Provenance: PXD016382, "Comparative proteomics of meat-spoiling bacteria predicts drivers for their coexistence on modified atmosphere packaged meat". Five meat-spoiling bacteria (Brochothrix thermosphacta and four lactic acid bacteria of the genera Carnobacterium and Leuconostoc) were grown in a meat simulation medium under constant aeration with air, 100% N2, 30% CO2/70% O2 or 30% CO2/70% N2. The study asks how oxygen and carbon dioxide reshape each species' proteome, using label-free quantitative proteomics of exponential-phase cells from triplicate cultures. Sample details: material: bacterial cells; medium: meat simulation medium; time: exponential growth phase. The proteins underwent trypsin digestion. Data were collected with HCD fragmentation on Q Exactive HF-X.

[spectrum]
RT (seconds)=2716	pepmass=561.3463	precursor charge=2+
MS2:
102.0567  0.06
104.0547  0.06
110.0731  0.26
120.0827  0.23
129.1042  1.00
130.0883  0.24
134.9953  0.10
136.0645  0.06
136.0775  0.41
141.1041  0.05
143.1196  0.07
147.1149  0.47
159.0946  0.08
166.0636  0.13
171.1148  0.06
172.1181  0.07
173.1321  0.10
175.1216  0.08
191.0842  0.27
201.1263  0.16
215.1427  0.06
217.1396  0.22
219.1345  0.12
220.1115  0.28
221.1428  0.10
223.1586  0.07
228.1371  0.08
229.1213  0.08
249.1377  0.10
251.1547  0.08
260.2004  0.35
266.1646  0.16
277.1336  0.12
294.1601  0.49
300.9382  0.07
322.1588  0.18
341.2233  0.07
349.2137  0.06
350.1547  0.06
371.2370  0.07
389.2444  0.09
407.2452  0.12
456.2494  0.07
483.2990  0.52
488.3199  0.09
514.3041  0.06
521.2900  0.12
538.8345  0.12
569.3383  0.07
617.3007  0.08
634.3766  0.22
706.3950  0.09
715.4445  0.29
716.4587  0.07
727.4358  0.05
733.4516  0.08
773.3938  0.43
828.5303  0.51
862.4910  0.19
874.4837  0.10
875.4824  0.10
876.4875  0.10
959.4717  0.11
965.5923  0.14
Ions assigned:
147.11	y1
260.20	y2
389.24	y3
715.44	y6
828.53	y7
965.59	y8
483.30	y8(2+)
294.16	b2
407.25	b3
521.29	b4
634.38	b5
733.45	b6
862.49	b7
130.09	y1-NH3
371.24	y3-H2O
129.10	a1
266.16	a2
201.13	int VE-CO
223.16	int HI-CO
228.14	int IN
229.12	int VE
251.15	int HI
341.22	int INI
456.25	int NIVE
102.06	imm(E)
110.07	imm(H)
Match: (+57.02)-VHINIVEIK
Match confidence: fairly high, 85%
Mods: carbamidomethylation on the N-terminus; Chemical formula: C51H88N14O14; Monoisotopic mass: 1120.6604 Da; Error: +15.7 ppm; Matched intensity: 56%; Backbone bonds with an ion: 8 of 8